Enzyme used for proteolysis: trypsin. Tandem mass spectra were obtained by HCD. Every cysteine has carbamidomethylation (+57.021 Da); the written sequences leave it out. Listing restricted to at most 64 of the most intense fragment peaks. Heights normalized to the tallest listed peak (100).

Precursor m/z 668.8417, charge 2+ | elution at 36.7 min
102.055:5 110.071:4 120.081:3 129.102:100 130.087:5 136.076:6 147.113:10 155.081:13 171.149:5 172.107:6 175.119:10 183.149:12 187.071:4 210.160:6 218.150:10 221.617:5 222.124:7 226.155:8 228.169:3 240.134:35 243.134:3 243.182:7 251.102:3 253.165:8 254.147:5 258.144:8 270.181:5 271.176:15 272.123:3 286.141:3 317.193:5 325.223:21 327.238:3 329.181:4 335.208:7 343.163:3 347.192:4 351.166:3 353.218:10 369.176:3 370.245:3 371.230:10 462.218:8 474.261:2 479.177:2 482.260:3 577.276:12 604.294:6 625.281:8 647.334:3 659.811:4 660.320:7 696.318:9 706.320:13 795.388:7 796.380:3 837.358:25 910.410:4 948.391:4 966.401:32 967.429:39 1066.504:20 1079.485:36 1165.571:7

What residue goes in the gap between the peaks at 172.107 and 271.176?
Peak-to-peak difference 99.069; matches valine (V), residue mass 99.068.

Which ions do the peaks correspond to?
  129.10 y1-H2O
  967.43 y9
  1066.50 y10
  271.18 b2
  353.22 b3-NH3
  147.11 y1
  218.15 y2
  696.32 y6
  625.28 y5
  253.17 b2-H2O
  462.22 y4
  243.18 a2
  795.39 y7
  660.32 prec-NH3²⁺
  1165.57 y11
  136.08 imm(Y)
  172.11 b1
  102.06 imm(E)
  254.15 b2-NH3
  130.09 y1-NH3
  347.19 y3
  910.41 y8
  329.18 y3-H2O
  272.12 int. VGD
  370.25 b3
  343.16 int. GDVA
  286.14 int. DVA
  479.18 int. AYDE

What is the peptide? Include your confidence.
1) (+43.01)-KVVGDVAYDEAK (prob. 99%)